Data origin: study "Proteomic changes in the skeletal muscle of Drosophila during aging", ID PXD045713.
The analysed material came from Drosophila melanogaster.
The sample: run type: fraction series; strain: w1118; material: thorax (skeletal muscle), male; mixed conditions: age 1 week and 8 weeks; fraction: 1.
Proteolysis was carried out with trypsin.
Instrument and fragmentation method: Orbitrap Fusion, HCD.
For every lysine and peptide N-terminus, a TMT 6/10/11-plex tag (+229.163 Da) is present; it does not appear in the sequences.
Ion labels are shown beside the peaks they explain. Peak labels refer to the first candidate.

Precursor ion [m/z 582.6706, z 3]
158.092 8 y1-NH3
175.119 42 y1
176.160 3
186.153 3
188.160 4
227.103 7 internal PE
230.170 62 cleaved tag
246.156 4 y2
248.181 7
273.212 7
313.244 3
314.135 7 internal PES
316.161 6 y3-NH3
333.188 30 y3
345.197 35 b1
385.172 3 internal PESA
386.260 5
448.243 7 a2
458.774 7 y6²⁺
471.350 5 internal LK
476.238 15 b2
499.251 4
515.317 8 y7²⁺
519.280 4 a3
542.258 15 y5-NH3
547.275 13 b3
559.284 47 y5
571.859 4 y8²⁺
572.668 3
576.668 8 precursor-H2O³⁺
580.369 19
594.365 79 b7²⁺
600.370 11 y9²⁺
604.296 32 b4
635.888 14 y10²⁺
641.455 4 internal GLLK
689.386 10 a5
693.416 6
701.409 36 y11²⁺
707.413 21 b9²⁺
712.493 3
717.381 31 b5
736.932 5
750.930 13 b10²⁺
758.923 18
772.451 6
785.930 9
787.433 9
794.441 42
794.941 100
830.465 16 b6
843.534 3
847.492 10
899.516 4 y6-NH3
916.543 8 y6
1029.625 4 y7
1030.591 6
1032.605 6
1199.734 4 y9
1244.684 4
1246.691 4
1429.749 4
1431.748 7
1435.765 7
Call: DMAGLLKPESAR (firm)
Modifications: only the fixed ones
Molecular formula: C70[13C]8H134N18[15N]2O22S
Theoretical neutral mass: 1744.9911 Da
Mass error: -0.7 ppm
Bonds covered: 10 of 11
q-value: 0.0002